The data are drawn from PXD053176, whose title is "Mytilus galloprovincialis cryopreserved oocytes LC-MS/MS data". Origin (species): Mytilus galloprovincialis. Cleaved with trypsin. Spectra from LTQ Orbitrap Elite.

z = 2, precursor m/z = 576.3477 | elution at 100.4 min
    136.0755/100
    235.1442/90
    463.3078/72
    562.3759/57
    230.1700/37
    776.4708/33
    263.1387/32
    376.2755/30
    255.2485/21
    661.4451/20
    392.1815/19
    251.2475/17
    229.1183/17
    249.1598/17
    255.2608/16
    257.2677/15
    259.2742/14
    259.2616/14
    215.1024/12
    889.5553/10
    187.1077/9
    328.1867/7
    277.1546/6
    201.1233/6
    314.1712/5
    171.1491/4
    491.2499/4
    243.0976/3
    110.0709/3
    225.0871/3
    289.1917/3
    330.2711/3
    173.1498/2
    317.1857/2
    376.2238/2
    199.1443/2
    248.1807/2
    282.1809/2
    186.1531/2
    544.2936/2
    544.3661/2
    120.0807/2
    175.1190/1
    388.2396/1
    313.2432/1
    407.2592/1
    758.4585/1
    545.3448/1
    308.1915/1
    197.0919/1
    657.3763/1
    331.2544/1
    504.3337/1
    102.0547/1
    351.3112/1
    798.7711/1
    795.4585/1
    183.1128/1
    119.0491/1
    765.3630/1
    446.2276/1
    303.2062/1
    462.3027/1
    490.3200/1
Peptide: VYIDVVSK[TMT6plex] 99%
Modifications: a TMT 6/10/11-plex tag on K8; Calculated mass: 1150.6801 Da; Error: +0.7 ppm; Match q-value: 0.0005; Neutral mass: 1150.681 Da; Order not fixed by the main ion series: V1-Y2
Annotation: 376.28 (y1); 463.31 (y2); 562.38 (y3); 661.45 (y4); 776.47 (y5); 889.56 (y6); 263.14 (b2); 376.22 (b3); 491.25 (b4); 544.37 (y3-H2O); 545.34 (y3-NH3); 758.46 (y5-H2O); 235.14 (a2); 171.15 (internal VV-CO); 187.11 (internal VS); 199.14 (internal VV); 201.12 (internal ID-CO); 215.10 (internal DV); 229.12 (internal ID); 249.16 (internal YI-CO); 277.15 (internal YI); 314.17 (internal DVV); 328.19 (internal IDV); 392.18 (internal YID); 136.08 (Imm-Y); 230.17 (tag ion)